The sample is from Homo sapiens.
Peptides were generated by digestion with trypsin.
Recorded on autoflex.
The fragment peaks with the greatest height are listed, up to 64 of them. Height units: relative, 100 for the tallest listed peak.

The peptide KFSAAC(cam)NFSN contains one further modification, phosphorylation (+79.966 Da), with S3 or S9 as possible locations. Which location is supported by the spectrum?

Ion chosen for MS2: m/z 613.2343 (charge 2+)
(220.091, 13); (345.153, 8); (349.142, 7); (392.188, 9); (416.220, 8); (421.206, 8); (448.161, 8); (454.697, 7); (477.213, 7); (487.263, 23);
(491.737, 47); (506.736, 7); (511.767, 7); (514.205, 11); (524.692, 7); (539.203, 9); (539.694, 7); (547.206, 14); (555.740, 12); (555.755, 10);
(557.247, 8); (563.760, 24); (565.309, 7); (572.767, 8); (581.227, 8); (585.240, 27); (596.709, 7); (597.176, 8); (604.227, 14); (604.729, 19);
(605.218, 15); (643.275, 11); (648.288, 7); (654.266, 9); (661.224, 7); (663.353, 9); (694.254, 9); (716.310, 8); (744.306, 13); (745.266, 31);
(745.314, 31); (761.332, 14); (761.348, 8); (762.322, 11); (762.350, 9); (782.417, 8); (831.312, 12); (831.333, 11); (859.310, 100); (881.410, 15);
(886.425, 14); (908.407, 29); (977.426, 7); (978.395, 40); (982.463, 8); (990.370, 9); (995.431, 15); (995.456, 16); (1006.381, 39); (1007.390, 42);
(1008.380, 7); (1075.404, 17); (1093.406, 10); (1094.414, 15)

b6 at 745.266, b7 at 859.310 and b8 at 1006.381 can be explained by S3 but not by S9. The location is S3: KFS(ph)AAC(cam)NFSN.

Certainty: firm, 99%
Identified fragments: 220.09 y2, 349.14 y3-H2O, 416.22 b4-H3PO4, 454.70 b8-H3PO4²⁺, 487.26 b5-H3PO4, 514.21 b4, 547.21 b9²⁺, 557.25 a5, 585.24 b5, 604.23 p-H2O²⁺, 604.73 p-NH3²⁺, 694.25 y6-H2O, 745.27 b6, 761.33 b7-H3PO4, 831.31 a7, 859.31 b7, 908.41 b8-H3PO4, 995.43 b9-H3PO4, 1006.38 b8, 1007.39 b8 13C, 1075.40 b9-H2O, 1093.41 b9